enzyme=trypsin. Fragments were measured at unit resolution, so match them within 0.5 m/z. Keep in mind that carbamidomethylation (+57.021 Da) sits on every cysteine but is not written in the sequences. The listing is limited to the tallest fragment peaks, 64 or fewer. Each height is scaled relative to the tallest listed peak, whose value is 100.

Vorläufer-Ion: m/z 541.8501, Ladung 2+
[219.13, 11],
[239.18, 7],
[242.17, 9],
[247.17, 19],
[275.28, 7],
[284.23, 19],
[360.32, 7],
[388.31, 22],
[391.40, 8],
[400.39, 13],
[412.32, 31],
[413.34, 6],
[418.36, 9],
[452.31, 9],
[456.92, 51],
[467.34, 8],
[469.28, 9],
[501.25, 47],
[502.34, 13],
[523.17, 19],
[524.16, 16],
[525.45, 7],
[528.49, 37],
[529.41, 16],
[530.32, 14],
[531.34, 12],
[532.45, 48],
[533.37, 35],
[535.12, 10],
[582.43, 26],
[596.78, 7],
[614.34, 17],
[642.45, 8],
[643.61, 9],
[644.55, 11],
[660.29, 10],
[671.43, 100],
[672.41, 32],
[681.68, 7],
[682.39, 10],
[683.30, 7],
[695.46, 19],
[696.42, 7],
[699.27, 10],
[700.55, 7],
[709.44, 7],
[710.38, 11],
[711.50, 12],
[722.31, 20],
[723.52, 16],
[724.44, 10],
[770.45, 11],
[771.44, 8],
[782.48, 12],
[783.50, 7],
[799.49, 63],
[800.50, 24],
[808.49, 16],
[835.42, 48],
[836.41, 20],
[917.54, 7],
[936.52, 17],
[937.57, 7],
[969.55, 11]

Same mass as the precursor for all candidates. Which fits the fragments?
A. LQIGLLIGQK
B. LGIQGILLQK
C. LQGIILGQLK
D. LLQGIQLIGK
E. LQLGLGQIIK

Pick B, LGIQGILLQK. b and y ions matched: 8 for A, 16 for B, 8 for C, 5 for D and 9 for E.

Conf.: almost certain, 99%
Assigned peaks:
275.28 → y2
388.31 → y3
501.25 → y4
614.34 → y5
671.43 → y6
799.49 → y7
400.39 → y7^2+
456.92 → y8^2+
969.55 → y9
284.23 → b3
412.32 → b4
469.28 → b5
582.43 → b6
695.46 → b7
808.49 → b8
936.52 → b9
782.48 → y7-NH3
452.31 → b5-NH3
532.45 → p-H2O^2+
413.34 → b4 isotope
502.34 → y4 isotope
672.41 → y6 isotope
696.42 → b7 isotope
783.50 → y7-NH3 isotope
800.50 → y7 isotope
937.57 → b9 isotope